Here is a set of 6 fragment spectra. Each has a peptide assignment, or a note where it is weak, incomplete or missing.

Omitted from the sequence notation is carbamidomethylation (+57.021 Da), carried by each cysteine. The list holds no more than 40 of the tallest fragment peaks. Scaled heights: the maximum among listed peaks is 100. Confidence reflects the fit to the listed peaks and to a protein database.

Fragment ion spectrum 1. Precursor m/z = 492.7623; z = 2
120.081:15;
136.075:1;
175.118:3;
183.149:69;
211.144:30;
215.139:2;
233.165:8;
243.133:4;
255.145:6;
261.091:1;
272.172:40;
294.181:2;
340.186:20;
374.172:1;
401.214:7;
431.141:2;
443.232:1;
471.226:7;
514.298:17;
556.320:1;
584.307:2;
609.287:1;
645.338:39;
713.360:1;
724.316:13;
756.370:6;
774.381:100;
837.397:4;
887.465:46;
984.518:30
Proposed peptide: PLEMIEPR
Est. probability: 0.99
Modified residues: none
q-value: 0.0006
Protein's organism: Homo sapiens
Precursor neutral mass: 983.510 Da
Fragment assignments: [(774.38, "y6"), (183.15, "a2"), (887.47, "y7"), (272.17, "y2"), (645.34, "y5"), (211.14, "b2"), (984.52, "precursor"), (340.19, "b3"), (514.30, "y4"), (471.23, "b4"), (401.21, "y3"), (255.15, "y2-NH3"), (756.37, "y6-H2O"), (243.13, "internal LE"), (175.12, "y1"), (215.14, "internal LE-CO"), (584.31, "b5"), (713.36, "b6"), (556.32, "a5"), (374.17, "internal LEM"), (261.09, "internal EM"), (443.23, "a4")]

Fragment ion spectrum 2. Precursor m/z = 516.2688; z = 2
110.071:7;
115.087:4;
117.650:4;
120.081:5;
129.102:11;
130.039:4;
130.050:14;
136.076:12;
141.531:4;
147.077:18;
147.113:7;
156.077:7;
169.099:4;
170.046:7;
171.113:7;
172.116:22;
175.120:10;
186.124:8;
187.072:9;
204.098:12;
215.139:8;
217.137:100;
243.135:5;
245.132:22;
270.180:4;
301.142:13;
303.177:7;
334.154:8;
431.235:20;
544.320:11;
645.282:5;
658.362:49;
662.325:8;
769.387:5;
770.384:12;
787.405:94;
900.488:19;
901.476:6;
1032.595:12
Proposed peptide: MLENLQQR
Est. probability: 0.99
Modified residues: none
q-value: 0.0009
Protein's organism: Homo sapiens
Precursor neutral mass: 1030.523 Da
Fragment assignments: [(217.14, "a2"), (787.41, "y6"), (658.36, "y5"), (245.13, "b2"), (431.24, "y3"), (900.49, "y7"), (770.38, "y6-NH3"), (544.32, "y4"), (175.12, "y1"), (215.14, "internal LE-CO"), (303.18, "y2"), (769.39, "y6-H2O"), (243.14, "internal LE")]

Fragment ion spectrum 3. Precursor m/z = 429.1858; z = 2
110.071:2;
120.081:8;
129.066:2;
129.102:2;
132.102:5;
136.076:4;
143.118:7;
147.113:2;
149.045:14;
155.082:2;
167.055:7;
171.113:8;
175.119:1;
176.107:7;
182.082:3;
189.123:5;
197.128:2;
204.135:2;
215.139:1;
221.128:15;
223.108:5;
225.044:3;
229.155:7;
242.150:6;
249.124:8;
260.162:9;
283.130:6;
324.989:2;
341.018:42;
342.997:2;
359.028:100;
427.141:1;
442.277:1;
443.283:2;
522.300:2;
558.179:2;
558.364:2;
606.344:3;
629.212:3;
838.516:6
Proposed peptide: HECMAPL
Est. probability: 0.45
Precursor neutral mass: 856.357 Da
Fragment assignments: [(229.16, "y2"), (132.10, "y1"), (629.21, "b5"), (558.18, "b4"), (110.07, "Imm-H"), (427.14, "b3")]

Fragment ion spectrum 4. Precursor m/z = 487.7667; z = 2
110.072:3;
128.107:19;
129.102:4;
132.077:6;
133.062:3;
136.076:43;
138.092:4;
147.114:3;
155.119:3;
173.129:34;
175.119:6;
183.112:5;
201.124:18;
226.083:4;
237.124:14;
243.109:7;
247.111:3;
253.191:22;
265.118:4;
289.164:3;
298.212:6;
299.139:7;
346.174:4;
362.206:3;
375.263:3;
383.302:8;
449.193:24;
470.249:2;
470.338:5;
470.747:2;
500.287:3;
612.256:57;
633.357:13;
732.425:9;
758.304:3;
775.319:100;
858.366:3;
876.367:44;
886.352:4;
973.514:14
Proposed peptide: NQVGTISAGK
Est. probability: 0.75
Precursor neutral mass: 973.519 Da
Fragment assignments: [(633.36, "y7"), (732.43, "y8"), (243.11, "b2"), (226.08, "b2-NH3"), (129.10, "y1-H2O"), (147.11, "y1"), (362.21, "y4")]

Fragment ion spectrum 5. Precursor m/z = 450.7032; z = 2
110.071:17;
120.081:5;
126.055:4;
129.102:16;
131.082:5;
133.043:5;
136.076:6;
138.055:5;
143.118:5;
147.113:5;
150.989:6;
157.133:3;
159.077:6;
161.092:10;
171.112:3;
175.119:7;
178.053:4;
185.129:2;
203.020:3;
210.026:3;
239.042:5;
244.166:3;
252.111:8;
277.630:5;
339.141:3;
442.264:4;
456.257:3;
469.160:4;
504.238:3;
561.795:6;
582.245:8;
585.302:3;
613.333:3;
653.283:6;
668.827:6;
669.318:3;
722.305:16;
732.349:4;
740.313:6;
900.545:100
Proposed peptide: NHCGIASAA
Est. probability: 0.98
Modified residues: only the fixed ones
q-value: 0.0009
Protein's organism: Homo sapiens
Precursor neutral mass: 899.392 Da
Fragment assignments: [(110.07, "Imm-H"), (722.31, "b7-H2O"), (161.09, "y2"), (252.11, "b2"), (582.25, "b5"), (653.28, "b6"), (740.31, "b7"), (133.04, "Imm-C(cam)"), (469.16, "b4")]

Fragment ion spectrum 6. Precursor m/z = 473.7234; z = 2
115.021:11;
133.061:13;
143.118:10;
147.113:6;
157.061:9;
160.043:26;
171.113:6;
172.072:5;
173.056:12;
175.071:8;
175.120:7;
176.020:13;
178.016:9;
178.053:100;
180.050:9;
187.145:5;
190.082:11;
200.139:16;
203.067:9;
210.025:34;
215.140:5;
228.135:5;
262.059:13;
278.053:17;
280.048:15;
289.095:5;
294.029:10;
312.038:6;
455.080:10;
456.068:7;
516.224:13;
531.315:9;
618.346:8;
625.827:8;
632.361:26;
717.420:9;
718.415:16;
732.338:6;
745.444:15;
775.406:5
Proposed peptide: CQNILQGN
Est. probability: 0.75
Precursor neutral mass: 945.432 Da
Fragment assignments: [(133.06, "y1"), (516.22, "b4"), (173.06, "y2-NH3"), (190.08, "y2"), (172.07, "y2-H2O"), (289.10, "b2")]

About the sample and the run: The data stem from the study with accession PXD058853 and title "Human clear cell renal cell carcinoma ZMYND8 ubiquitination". Species: Homo sapiens. The protease here was trypsin. Data were collected on LTQ Orbitrap Elite. Processing: isotope clusters collapsed and converted to charge 1; other peaks left as measured.